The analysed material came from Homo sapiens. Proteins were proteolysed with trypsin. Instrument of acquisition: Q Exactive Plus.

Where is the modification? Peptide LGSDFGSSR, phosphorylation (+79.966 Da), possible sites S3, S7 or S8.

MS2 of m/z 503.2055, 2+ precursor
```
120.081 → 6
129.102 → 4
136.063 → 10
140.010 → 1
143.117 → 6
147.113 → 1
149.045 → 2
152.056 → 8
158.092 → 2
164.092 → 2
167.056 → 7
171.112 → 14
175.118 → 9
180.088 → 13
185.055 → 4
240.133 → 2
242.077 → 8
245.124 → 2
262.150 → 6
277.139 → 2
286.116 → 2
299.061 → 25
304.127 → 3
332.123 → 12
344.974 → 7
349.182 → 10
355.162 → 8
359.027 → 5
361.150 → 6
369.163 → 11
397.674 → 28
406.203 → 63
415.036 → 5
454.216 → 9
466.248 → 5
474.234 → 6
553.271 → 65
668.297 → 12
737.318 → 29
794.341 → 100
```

The signal assigned to y4 at 406.203, y5 at 553.271 and y6 at 668.297 is compatible with S3 and not with S7. The evidence from y4 at 406.203, y5 at 553.271 and y6 at 668.297 fits S3 and not S8. The site is S3, and the peptide is written LGS[+79.9663]DFGSSR.

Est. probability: 0.99
Marked peaks: y1 = 175.118, y2 = 262.150, y3 = 349.182, y4 = 406.203, y5 = 553.271, y5(2+) = 277.139, y6 = 668.297, b2 = 171.112, y1-17 = 158.092, y2-17 = 245.124, y7-98 = 737.318, y7-98(2+) = 369.163, y8-98 = 794.341, y8-98(2+) = 397.674, b3-98 = 240.133, b4-98 = 355.162, a2 = 143.117, parent-98(2+) = 454.216, imm(F) = 120.081